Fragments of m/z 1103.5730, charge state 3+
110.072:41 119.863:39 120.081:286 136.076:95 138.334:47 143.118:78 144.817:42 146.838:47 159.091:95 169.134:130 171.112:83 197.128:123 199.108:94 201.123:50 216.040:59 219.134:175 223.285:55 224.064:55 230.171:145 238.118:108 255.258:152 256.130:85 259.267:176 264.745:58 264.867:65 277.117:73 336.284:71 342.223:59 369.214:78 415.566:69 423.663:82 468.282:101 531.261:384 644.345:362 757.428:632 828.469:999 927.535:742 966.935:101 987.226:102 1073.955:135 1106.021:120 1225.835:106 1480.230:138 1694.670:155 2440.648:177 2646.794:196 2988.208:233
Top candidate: (tmt)-EGDIIAVPTGIVFWM(ox)YNDQDTPVIAVSL
Reliability: speculative
Other contenders: (tmt)-EGDIIAVPTGIVFW(ox)MYNDQDTPVIAVSL (speculative); (tmt)-EGDIIAVPTGIVFWMYNDQDTP(ox)VIAVSL (speculative); (tmt)-EGDIIAVP(ox)TGIVFWMYNDQDTPVIAVSL (speculative)
The peaks do not settle the modification site.
Ions assigned for the leading candidate: 219.134 [y2], 531.261 [b3], 644.345 [b4], 757.428 [b5], 828.469 [b6], 927.535 [b7], 201.123 [y2-H2O], 143.118 [int. AV-CO], 169.134 [int. VP-CO], 171.112 [int. AV], 197.128 [int. VP], 199.108 [int. PT], 238.118 [int. PTG-H2O], 256.130 [int. PTG], 369.214 [int. AVPT], 468.282 [int. PTGIV], 120.081 [imm. F], 136.076 [imm. Y], 159.091 [imm. W], 230.171 [whole tag]

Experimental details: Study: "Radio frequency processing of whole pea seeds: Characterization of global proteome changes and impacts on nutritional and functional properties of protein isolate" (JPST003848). The sample was taken from Lathyrus oleraceus subsp. oleraceus. Recorded for this sample: material: seed protein isolate. The proteins underwent trypsin digestion. Instrument used: Q Exactive.